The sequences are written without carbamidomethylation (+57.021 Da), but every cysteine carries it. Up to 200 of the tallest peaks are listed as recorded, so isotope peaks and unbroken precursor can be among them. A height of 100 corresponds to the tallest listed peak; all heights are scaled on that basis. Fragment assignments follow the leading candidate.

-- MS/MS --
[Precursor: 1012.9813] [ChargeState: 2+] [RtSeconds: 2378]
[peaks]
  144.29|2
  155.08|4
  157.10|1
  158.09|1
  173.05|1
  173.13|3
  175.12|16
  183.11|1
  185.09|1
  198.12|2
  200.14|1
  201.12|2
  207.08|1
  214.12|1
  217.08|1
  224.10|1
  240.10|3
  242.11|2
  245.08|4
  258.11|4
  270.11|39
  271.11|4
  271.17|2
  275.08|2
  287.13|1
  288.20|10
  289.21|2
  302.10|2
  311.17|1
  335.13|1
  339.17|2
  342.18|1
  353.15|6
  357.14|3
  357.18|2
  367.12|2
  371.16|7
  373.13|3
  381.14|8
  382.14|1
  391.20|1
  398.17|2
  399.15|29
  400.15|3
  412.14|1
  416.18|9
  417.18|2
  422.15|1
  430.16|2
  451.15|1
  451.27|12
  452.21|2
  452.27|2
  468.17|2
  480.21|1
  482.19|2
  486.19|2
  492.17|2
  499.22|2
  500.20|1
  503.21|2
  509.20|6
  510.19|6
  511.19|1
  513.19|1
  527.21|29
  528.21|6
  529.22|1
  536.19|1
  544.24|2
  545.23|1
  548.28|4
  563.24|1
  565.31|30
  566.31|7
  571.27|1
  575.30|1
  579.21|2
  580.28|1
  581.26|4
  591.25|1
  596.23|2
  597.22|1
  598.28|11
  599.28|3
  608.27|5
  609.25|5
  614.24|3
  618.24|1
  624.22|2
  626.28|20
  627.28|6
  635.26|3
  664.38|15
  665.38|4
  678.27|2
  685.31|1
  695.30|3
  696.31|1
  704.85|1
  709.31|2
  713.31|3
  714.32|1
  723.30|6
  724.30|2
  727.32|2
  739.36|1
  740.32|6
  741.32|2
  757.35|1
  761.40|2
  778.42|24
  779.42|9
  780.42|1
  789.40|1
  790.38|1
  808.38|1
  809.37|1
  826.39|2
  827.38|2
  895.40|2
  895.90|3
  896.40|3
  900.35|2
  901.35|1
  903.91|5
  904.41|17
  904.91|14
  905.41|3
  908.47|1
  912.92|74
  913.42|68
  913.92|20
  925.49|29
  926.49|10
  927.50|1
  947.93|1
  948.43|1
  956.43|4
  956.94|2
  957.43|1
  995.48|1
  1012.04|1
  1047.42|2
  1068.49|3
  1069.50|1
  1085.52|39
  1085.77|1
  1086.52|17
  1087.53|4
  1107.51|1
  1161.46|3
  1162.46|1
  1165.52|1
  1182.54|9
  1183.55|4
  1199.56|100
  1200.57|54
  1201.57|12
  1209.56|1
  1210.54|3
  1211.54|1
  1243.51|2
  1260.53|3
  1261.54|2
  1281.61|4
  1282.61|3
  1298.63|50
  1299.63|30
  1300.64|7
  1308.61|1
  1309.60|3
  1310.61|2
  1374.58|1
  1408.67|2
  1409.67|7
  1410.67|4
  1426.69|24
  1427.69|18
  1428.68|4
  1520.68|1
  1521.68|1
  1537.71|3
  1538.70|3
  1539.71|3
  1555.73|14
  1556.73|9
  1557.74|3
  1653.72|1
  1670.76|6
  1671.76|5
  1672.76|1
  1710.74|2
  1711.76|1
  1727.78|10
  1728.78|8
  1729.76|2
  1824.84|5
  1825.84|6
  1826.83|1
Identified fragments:
mz,ion
175.12,y1 +R
288.20,y2 +L
451.27,y3 +Y
565.31,y4 +N
664.38,y5 +V
778.42,y6 +N
925.49,y7 +F
1085.52,y8 +C
1199.56,y9 +N
1298.63,y10 +V
1426.69,y11 +Q
1555.73,y12 +E
1670.76,y13 +D
1727.78,y14 +G
1824.84,y15 +P
912.92,y15^2
956.43,y16^2 +S
201.12,b2 +LS
727.32,b7
826.39,b8 +V
158.09,y1-17
271.17,y2-17
548.28,y4-17
761.40,y6-17
908.47,y7-17
1068.49,y8-17
1182.54,y9-17
1281.61,y10-17
1409.67,y11-17
1538.70,y12-17
1653.72,y13-17
903.91,y15-18^2
904.41,y15-17^2
947.93,y16-17^2
183.11,b2-18
452.21,b5-18
581.26,b6-18
709.31,b7-18
808.38,b8-18
809.37,b8-17
173.13,a2
155.08,PG internal
157.10,SP-28 internal
173.05,GD internal
185.09,SP internal
214.12,VN internal
217.08,DE-28 internal
224.10,SPG-18 internal
240.10,EQ-18 internal
242.11,SPG internal
245.08,DE internal
258.11,EQ internal
270.11,PGD internal
275.08,NC internal
302.10,GDE internal
339.17,EQV-18 internal
342.18,QVN internal
357.14,SPGD internal
357.18,EQV internal
373.13,DEQ internal
391.20,NYL internal
399.15,PGDE internal
422.15,NCF internal
430.16,GDEQ internal
527.21,PGDEQ internal
536.19,NCFN internal
626.28,PGDEQV internal
271.11,PGD internal+i
289.21,y2+i
400.15,PGDE internal+i
452.27,y3+i
528.21,PGDEQ internal+i
566.31,y4+i
627.28,PGDEQV internal+i
665.38,y5+i
779.42,y6+i
780.42,y6+2i
904.91,y15-17^2+i
905.41,y15-17^2+2i
913.42,y15^2+i
913.92,y15^2+2i
926.49,y7+i
927.50,y7+2i
948.43,y16-17^2+i
956.94,y16^2+i
957.43,y16^2+2i
1069.50,y8-17+i
1086.52,y8+i
1087.53,y8+2i
1183.55,y9-17+i
1200.57,y9+i
1201.57,y9+2i
1282.61,y10-17+i
1299.63,y10+i
1300.64,y10+2i
1410.67,y11-17+i
1427.69,y11+i
1539.71,y12-17+i
1556.73,y12+i
1557.74,y12+2i
1671.76,y13+i
1672.76,y13+2i
1728.78,y14+i
1825.84,y15+i
1826.83,y15+2i
Interpretation: LSPGDEQVNCFNVNYLR
Match probability: 99%
Modifications: only the fixed ones | Elemental formula: C87H133N25O29S | Precursor mass error: +2.9 ppm | Explained intensity: 83% | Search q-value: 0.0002 | Organism: Sus scrofa | Precursor neutral mass: 2023.948 Da | Residues the ladder does not order: none

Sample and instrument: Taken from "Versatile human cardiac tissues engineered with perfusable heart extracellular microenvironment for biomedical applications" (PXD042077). The sample comes from Sus scrofa domesticus. Conditions of this sample: material: decellularized heart extracellular matrix hydrogel. Enzymatic digestion was performed using trypsin. The spectra come from Q Exactive HF, and fragmentation was by HCD.